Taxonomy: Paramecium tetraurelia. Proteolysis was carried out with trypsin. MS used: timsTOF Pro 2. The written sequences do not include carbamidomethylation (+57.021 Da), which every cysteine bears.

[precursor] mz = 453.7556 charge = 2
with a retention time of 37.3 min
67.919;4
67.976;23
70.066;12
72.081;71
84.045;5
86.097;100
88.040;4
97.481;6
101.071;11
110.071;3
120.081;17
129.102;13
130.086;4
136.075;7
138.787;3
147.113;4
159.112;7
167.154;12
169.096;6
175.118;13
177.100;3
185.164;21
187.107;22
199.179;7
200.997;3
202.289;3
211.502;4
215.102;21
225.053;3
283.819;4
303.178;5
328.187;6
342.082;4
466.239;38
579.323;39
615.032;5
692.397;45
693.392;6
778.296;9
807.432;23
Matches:
1) VDILYQR 99%
Chemical formula: C41H67N11O12 | Bonds covered: 6 of 6 | Taxon: Paramecium tetraurelia | Stretches of unproven order: none
Fragment ions:
  72.081 imm(V)
  84.045 imm(Q-NH3)
  86.097 imm(L/I)
  88.040 imm(D)
  101.071 imm(Q)
  136.075 imm(Y)
  175.118 y1
  187.107 a2
  215.102 b2
  303.178 y2
  328.187 b3
  466.239 y3
  579.323 y4
  807.432 y6